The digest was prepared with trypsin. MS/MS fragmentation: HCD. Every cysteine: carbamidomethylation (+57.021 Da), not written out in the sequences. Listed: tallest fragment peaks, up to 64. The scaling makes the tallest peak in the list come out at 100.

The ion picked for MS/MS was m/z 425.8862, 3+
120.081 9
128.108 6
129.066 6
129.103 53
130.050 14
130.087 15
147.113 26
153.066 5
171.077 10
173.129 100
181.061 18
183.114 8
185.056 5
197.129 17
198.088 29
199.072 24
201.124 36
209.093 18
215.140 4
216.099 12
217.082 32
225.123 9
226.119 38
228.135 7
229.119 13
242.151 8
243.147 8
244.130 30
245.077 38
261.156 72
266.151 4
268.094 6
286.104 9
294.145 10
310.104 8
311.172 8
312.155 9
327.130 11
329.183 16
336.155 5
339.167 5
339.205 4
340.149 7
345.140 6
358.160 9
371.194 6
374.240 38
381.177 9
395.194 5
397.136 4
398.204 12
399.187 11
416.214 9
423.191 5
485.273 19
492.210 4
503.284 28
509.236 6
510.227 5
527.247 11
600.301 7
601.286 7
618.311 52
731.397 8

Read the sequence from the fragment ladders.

Charge 3+ and m/z 425.8862 put the neutral mass of the precursor at 1274.637 Da.

The y ladder begins at 19.018 (water plus a proton) and is read from the C-terminus:
y1 147.113: +128.095 = K
y2 261.156: +114.043 = N
y3 374.240: +113.084 = L/I
y4 503.284: +129.044 = E
y5 618.311: +115.027 = D
y6 731.397: +113.086 = L/I
Last y ion to MH+: 544.25 = an unread stretch

b-ion series, N-terminus onward, starting at 1.007 (a proton):
b2 201.124: +200.117 = a gap consistent with L/I + S, or T + V
b3 329.183: +128.059 = Q
b4 416.214: +87.031 = S

The complement of y 731.397 lies 129.04 from b 416.214: E

Combined: <200.117>QSELDELNK. These steps give only the mass of each gap. Leu and Ile weigh the same, so both are written L.

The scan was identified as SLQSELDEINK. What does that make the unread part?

Gap 200.117 -> SL (200.116)
Peptide mass: 1274.635 Da (calculated).

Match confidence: almost certain, 99%
Identified fragments: 129.103 [y1-H2O], 130.087 [y1-NH3], 147.113 [y1], 173.129 [a2], 183.114 [b2-H2O], 198.088 [internal QS-H2O], 199.072 [internal SE-H2O], 201.124 [b2], 216.099 [internal QS], 217.082 [internal SE], 228.135 [internal IN], 229.119 [internal LD], 242.151 [internal LQ], 243.147 [y2-H2O], 244.130 [y2-NH3], 245.077 [internal DE], 261.156 [y2], 311.172 [b3-H2O], 312.155 [b3-NH3], 327.130 [internal QSE-H2O], 329.183 [b3], 340.149 [internal ELD-H2O], 345.140 [internal QSE], 358.160 [internal ELD], 374.240 [y3], 398.204 [b4-H2O], 399.187 [b4-NH3], 416.214 [b4], 485.273 [y4-H2O], 503.284 [y4], 527.247 [b5-H2O], 600.301 [y5-H2O], 601.286 [y5-NH3], 618.311 [y5], 731.397 [y6]